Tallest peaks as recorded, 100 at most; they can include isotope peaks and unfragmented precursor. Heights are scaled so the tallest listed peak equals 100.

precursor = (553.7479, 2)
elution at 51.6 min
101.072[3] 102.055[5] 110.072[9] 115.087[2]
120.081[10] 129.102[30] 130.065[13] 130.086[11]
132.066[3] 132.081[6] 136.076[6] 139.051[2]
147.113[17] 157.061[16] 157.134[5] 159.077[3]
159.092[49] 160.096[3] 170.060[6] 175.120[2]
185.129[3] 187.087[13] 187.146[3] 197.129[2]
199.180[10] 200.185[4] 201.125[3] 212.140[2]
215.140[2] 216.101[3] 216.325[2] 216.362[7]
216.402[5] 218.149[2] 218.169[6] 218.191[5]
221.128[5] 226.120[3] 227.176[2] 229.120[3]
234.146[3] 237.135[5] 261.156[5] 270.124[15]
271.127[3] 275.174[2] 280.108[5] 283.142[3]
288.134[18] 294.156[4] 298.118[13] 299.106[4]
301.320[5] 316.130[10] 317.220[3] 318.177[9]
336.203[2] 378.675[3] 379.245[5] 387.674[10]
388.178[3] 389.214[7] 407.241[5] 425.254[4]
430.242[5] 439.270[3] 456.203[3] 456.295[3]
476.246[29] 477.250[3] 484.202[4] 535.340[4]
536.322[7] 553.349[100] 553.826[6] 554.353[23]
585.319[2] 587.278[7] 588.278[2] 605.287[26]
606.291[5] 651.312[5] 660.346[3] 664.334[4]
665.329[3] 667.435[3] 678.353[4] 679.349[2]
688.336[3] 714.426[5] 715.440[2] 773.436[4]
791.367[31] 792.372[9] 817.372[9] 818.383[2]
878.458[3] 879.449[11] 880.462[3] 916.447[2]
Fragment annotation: y1 +K at 147.113, y2 +N at 261.156, y3 +G at 318.177, y4 +A at 389.214, y5 +S at 476.246, y6 +E at 605.287, y7 +W at 791.367, b2 +EW at 316.130, y1-H2O at 129.102, y1-NH3 at 130.086, y6-H2O at 587.278, y7-NH3^2 at 387.674, b2-H2O at 298.118, b3-H2O at 484.202, a1 at 102.055, a2 at 288.134, imm(W) at 159.092, imm(W) iso1 at 160.096, y7-NH3^2 iso1 at 388.178, y5 iso1 at 477.250, y6-H2O iso1 at 588.278, y6 iso1 at 606.291, y7 iso1 at 792.372
Proposed sequence: EWWESAGNK [99%]
Mods: none; Elemental formula: C50H67N13O16; Precursor error: -1.5 ppm; Explained intensity: 39%; Cleavages seen: 7 of 8; From protein: Brefeldin A-inhibited guanine nucleotide-exchange protein 3 (Arfgef3, Q3UGY8); Organism: Mus musculus

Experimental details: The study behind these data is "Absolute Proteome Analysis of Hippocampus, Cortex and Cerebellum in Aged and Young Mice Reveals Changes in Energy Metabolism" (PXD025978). Sampled organism(s): Mus musculus. Sample conditions: strain: C57BL/10J; extract: SDS lysate, MED FASP LysC and trypsin digest. The digesting enzyme was trypsin. Acquisition: HCD on Q Exactive HF.